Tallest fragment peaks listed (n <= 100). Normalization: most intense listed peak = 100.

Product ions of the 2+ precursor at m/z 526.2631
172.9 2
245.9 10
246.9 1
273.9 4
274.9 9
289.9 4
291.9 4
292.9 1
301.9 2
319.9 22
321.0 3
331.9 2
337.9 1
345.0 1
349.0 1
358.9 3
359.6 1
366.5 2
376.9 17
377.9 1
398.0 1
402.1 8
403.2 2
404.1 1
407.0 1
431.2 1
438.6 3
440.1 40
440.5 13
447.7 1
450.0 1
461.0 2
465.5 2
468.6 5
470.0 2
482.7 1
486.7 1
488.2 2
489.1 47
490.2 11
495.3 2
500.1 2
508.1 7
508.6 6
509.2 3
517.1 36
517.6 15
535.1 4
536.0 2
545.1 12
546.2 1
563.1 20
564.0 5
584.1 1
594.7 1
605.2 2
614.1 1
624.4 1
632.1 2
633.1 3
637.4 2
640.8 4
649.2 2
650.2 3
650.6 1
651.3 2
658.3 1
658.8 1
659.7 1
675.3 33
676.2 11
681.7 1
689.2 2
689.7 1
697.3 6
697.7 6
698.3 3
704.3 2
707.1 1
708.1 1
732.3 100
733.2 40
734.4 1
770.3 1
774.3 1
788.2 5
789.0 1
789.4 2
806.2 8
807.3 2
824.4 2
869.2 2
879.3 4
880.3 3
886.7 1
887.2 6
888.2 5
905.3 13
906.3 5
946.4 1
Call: DGFGWSGVVK, 0.99
Modifications: none; Elemental formula: C49H70N12O14; Calculated mass: 1050.5134 Da; Explained intensity: 75%; Bond coverage: 8 of 9; Order taken from the database: G7-V8
Peak annotations: y7 732.3, y5 489.1, y8^2 440.1, y7 isotope 733.2, parent-18^2 517.1, y6 675.3, b3 319.9, b5 563.1, b4 376.9, b9 905.3, b5-18 545.1, y5 isotope 490.2, y6 isotope 676.2, y2 245.9, y4 402.1, b8 806.2, b9-18 887.2, b9 isotope 906.3, y9^2 468.6, b8-18 788.2, b5 isotope 564.0, y8 879.3, a5 535.1, a3 291.9, b6 650.2, b4-18 358.9, y8 isotope 880.3, b6-18 632.1, b3-18 301.9, b8 isotope 807.3, y4 isotope 403.2, b4 isotope 377.9, b8-18 isotope 789.0, b5-18 isotope 546.2

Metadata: Sample origin: Rhizobium cf. leguminosarum. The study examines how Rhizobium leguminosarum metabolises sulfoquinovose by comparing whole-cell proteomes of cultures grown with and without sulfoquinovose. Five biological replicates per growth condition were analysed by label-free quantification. Sample details: material: whole cell lysate; treatment: sulfoquinovose. Peptides were produced with trypsin as the protease. MS instrument: LTQ Orbitrap Elite | fragmentation: CID. MS2 resolution: low (0.5 m/z tolerance).